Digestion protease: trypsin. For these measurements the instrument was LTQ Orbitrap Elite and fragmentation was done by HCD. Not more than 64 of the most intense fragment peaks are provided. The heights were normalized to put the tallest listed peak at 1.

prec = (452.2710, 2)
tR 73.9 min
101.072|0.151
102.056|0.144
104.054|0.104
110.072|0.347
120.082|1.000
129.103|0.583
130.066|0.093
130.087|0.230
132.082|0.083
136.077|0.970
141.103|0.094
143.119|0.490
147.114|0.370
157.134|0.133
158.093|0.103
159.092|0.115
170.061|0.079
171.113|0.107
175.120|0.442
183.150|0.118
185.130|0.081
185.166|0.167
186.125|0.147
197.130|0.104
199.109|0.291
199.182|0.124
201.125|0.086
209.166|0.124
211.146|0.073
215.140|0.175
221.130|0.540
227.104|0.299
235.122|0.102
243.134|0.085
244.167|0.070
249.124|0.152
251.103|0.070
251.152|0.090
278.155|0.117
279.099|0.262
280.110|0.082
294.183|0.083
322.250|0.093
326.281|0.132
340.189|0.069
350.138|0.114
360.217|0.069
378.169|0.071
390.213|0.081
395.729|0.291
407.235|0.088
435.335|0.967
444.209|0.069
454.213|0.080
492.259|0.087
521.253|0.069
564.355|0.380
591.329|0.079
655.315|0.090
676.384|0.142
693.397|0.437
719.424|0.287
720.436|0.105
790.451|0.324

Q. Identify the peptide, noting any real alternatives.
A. IPEIYIR
Estimated probability: 0.90

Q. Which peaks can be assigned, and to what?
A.
102.056: imm E
136.077: imm Y
158.093: y1-NH3
175.120: y1
183.150: a2
211.146: b2
340.189: b3
395.729: y6²⁺
564.355: y4
693.397: y5
790.451: y6